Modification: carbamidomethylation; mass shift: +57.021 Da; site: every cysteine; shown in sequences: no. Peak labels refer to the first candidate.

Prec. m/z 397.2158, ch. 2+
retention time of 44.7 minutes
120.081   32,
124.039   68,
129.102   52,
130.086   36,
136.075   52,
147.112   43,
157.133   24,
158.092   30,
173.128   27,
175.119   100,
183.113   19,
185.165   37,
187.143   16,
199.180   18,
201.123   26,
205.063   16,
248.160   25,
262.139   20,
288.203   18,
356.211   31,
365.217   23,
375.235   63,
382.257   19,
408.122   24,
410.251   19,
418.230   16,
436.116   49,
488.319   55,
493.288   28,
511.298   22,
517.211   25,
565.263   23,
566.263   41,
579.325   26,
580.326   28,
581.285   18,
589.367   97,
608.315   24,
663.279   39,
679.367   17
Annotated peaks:
175.12 → y1
288.20 → y2
375.24 → y3
488.32 → y4
589.37 → y5
205.06 → b2
158.09 → y1-NH3
365.22 → parent-CH4SO 2+
Best match: GM[Oxidation]TLSLR
How sure: 0.99
Modifications: oxidation on M2; Molecular formula: C32H60N10O11S; Monoisotopic mass: 792.4164 Da; Mass error: +0.8 ppm; Intensity explained: 30%; Bonds covered: 5 of 6; From protein: DNA topoisomerase 1 (topA, P9WG49); Observed mass: 792.417 Da; Residues the ladder does not order: G1-M2

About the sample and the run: Sample origin: Mycobacterium tuberculosis H37Rv. Protease for the digest: trypsin. Which instrument? Orbitrap Eclipse.